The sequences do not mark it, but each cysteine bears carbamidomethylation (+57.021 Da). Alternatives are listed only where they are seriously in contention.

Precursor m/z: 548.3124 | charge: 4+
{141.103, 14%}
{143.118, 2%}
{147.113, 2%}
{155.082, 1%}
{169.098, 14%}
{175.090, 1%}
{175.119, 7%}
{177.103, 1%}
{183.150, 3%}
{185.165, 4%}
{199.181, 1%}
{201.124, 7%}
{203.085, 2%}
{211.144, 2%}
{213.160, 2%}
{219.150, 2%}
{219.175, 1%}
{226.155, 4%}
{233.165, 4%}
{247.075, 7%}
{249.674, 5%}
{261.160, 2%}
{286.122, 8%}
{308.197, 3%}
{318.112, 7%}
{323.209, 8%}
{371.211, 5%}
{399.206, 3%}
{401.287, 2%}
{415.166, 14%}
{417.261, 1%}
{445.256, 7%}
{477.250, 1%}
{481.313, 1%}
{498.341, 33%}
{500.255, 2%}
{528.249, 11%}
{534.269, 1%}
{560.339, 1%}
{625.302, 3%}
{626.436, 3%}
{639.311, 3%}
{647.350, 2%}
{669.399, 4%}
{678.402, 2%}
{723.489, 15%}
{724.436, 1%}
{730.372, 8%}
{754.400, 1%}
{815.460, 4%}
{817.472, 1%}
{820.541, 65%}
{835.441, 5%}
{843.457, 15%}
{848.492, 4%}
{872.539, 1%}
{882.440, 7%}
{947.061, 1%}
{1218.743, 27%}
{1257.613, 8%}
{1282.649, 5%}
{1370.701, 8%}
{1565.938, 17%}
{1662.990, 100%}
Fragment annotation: {"y1 +R": 175.119, "y3 +LI": 401.287, "y4 +P": 498.341, "y4^2": 249.674, "y5 +K": 626.436, "y6 +P": 723.489, "y7 +P": 820.541, "y11": 1218.743, "y12^2 +H": 678.402, "y14 +PI": 1565.938, "y15 +P": 1662.990, "b2 +PA": 169.098, "b4 +MD": 415.166, "b5 +I": 528.249, "b6 +P": 625.302, "b8 +PI": 835.441, "b12": 1257.613, "b13 +I": 1370.701, "y4-NH3": 481.313, "a2": 141.103, "a5": 500.255, "int(PG)": 155.082, "int(AM-CO)": 175.090, "int(IP-CO)": 183.150, "int(AM)": 203.085, "int(IP)": 211.144, "int(PK)": 226.155, "int(MD)": 247.075, "int(PGM)": 286.122, "int(IPP)": 308.197, "int(AMD)": 318.112, "int(PPK)": 323.209, "int(PGMI)": 399.206, "int(PPIH)": 445.256}
Candidate peptides:
- PAMDIPPIHPGMIPPKPLIR, very high
Molecular formula: C102H168N26O23S2
Calculated monoisotopic mass: 2189.2217 Da
Error: -0.6 ppm
Share of listed intensity explained: 81%
Cleavages seen: 13 of 19
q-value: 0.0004
Protein: Protein PRRC2C (Prrc2c, Q3TLH4)
Protein positions: 729-748
Species: Mus musculus

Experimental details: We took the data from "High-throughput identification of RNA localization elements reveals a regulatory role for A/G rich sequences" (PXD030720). Sample source (organism): Mus musculus. Experimental condition: material: RNA pull-down eluate from differentiated neuronal cell lysate; extract: desthiobiotinylated RNA affinity purification. Proteins were digested with trypsin. Instrument: Q Exactive HF. The peak lists were processed by MaxQuant, which moves fragments of known charge to their 1+ m/z.